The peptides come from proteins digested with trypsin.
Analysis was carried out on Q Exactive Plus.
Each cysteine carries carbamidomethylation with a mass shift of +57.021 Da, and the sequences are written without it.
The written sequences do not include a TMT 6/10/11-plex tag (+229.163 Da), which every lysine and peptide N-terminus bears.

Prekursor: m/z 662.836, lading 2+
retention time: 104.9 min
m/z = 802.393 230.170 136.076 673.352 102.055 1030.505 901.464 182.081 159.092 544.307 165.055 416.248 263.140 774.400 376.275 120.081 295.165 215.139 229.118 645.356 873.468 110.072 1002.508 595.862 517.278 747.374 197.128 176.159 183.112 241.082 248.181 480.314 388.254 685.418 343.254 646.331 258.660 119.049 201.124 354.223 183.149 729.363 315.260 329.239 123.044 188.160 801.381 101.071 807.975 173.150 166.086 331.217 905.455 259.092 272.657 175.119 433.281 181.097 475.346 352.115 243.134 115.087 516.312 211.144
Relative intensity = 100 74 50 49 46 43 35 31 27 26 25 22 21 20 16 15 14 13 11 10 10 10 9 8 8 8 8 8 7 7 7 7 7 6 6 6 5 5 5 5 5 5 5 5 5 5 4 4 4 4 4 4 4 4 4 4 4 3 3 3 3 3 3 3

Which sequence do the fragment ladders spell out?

The precursor appears at m/z 662.836 with charge 2+; its neutral mass is 1323.657 Da.

The b ions, taken from the N-terminus, build up from a proton (1.007):
b1 416.248: +415.241 = W with the terminal +229.16
b2 544.307: +128.059 = Q
b3 673.352: +129.045 = E
b4 802.393: +129.041 = E
b5 901.464: +99.071 = V
b6 1030.505: +129.041 = E
Last b ion to MH+ minus water: 276.15 = possibly L/I + Y

Partial sequence: WQEEVE(276.15 Da).

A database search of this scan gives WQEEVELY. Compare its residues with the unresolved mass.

The gap of 276.15 is LY, calculated 276.147.
The whole peptide comes to 1323.655 Da, against 1323.657 measured.

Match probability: 99%
Peak labels:
101.071	immonium Q
102.055	immonium E
136.076	immonium Y
159.092	immonium W
182.081	y1
201.124	internal EV-CO
215.139	internal EL-CO
229.118	internal EV
230.170	intact tag
241.082	internal EE-H2O
243.134	internal EL
259.092	internal EE
295.165	y2
388.254	a1
416.248	b1
516.312	a2
544.307	b2
645.356	a3
673.352	b3
774.400	a4
802.393	b4
873.468	a5
901.464	b5
1002.508	a6
1030.505	b6